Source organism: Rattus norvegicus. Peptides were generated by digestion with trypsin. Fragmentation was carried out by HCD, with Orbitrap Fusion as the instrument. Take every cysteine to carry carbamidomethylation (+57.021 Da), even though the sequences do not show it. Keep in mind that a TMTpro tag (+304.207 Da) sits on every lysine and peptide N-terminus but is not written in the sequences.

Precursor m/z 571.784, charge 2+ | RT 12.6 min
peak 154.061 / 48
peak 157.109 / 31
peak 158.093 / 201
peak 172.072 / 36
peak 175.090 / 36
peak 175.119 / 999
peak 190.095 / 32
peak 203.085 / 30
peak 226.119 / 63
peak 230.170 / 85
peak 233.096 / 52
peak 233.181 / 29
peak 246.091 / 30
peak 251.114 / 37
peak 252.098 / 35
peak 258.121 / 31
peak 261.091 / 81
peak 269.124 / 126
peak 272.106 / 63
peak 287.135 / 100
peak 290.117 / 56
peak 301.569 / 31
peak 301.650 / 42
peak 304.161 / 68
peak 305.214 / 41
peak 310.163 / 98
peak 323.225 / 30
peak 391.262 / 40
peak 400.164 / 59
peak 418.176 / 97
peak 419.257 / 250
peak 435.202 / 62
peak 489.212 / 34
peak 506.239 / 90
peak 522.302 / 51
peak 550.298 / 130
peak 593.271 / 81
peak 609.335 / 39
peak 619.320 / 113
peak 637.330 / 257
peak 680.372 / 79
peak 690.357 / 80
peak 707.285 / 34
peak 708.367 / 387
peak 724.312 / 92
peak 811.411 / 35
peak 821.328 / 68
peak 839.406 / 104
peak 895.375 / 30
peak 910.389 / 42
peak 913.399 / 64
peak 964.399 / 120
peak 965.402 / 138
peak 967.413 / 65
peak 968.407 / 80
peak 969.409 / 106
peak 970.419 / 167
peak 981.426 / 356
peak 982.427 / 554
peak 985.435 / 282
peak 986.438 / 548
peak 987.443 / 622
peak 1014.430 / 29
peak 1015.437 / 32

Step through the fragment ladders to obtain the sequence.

Charge 2+ and m/z 571.784 put the neutral mass of the precursor at 1141.553 Da.

Start at 19.018 (water plus a proton) and follow the y series from the C-terminus:
y1 175.119: +156.101 = R
y2 304.161: +129.042 = E
y3 435.202: +131.041 = M
y4 506.239: +71.037 = A
y5 593.271: +87.032 = S
y6 724.312: +131.041 = M
Mass difference, last y ion to MH+: 418.25 = N with the terminal +304.21

b series, reading in from the N-terminus, initial value a proton (1.007):
b1 419.257: +418.250 = N with the terminal +304.21
b2 550.298: +131.041 = M
b3 637.330: +87.032 = S
b4 708.367: +71.037 = A
b5 839.406: +131.039 = M
MH+ - H2O - last b ion: 285.14 = a gap that fits E + R, or V + W (order open)

The assignment is NMSAMER, and calculation gives its mass as 1141.554 Da.

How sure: 0.99
Fragment assignments: y1-H2O = 157.11 | y1-NH3 = 158.09 | internal AM-CO = 175.09 | y1 = 175.12 | internal AM = 203.09 | internal ME-CO = 233.10 | internal ME = 261.09 | internal MSA-H2O = 272.11 | y2-NH3 = 287.14 | internal MSA = 290.12 | y2 = 304.16 | intact tag = 305.21 | a1 = 391.26 | y3-NH3 = 418.18 | b1 = 419.26 | y3 = 435.20 | y4-NH3 = 489.21 | y4 = 506.24 | a2 = 522.30 | b2 = 550.30 | y5 = 593.27 | a3 = 609.34 | b3-H2O = 619.32 | b3 = 637.33 | a4 = 680.37 | b4-H2O = 690.36 | y6-NH3 = 707.29 | b4 = 708.37 | y6 = 724.31 | a5 = 811.41 | b5 = 839.41